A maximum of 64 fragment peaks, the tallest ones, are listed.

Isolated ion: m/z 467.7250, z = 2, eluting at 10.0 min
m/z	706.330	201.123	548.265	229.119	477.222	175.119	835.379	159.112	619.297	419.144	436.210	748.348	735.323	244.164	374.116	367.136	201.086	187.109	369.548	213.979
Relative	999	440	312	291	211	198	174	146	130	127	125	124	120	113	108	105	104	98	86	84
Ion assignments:
y1 175.12
y4 477.22
y5 548.27
y6 619.30
y7 706.33
y8 835.38
b2 229.12
a2 201.12
Sequences that fit:
1. VESAAAAC(cam)R | 0.99
Modifications: carbamidomethylation on C8 | Explained intensity: 67% | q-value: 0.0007 | Observed mass: 933.435 Da | Residues whose order the peaks leave open: A6-C8

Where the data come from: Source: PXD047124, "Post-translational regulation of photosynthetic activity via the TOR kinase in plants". The biological source of the sample is Nicotiana benthamiana. Recorded for this sample: material: leaf; treatment: biotin labelling; time: 2 h; extract: streptavidin enrichment of biotinylated proteins. Digest: trypsin. Data were collected with HCD fragmentation on Q Exactive.